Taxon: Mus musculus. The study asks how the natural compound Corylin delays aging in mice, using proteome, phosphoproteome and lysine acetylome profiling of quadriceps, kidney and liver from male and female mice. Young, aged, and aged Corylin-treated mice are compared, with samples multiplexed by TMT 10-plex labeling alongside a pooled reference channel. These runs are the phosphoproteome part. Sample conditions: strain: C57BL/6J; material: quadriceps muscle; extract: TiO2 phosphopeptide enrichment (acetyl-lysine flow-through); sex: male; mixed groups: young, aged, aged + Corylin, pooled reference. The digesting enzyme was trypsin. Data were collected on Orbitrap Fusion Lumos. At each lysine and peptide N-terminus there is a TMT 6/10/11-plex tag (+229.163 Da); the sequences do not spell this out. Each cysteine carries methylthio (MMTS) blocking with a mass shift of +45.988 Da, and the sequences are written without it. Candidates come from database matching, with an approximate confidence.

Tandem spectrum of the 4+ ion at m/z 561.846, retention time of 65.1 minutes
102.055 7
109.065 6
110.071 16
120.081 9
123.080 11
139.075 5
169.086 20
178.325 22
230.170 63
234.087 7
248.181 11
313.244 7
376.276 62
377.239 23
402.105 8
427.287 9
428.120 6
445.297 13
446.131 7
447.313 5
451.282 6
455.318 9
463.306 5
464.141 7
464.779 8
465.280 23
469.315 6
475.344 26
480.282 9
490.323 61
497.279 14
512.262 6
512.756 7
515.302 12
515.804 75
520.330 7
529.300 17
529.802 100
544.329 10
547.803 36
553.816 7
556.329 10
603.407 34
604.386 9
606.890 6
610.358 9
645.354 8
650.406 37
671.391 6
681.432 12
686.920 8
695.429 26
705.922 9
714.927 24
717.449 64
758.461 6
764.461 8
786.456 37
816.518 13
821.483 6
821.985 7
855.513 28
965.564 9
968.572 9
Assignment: FILNVQ(-17.03)SKPTAEVK (fair)
Measured neutral mass: 2243.355 Da
Fragment annotation:
102.055 7 imm. E
109.065 6 none
110.071 16 none
120.081 9 imm. F
123.080 11 none
139.075 5 none
169.086 20 none
178.325 22 none
230.170 63 whole tag
234.087 7 none
248.181 11 none
313.244 7 none
376.276 62 y1
377.239 23 b1
402.105 8 none
427.287 9 none
428.120 6 none
445.297 13 none
446.131 7 none
447.313 5 none
451.282 6 none
455.318 9 none
463.306 5 none
464.141 7 none
464.779 8 none
465.280 23 none
469.315 6 none
475.344 26 y2
480.282 9 none
490.323 61 b2
497.279 14 none
512.262 6 none
512.756 7 none
515.302 12 none
515.804 75 none
520.330 7 none
529.300 17 none
529.802 100 none
544.329 10 none
547.803 36 none
553.816 7 none
556.329 10 int(Q(-17.03)SK)
603.407 34 b3
604.386 9 y3
606.890 6 y7-H2O^2+
610.358 9 none
645.354 8 none
650.406 37 y8-H2O^2+
671.391 6 none
681.432 12 none
686.920 8 none
695.429 26 none
705.922 9 y9-H2O^2+
714.927 24 y9^2+
717.449 64 b4
758.461 6 y5-H2O
764.461 8 y10^2+
786.456 37 none
816.518 13 b5
821.483 6 y11^2+
821.985 7 y11^2+ isotope
855.513 28 y6-H2O
965.564 9 none
968.572 9 none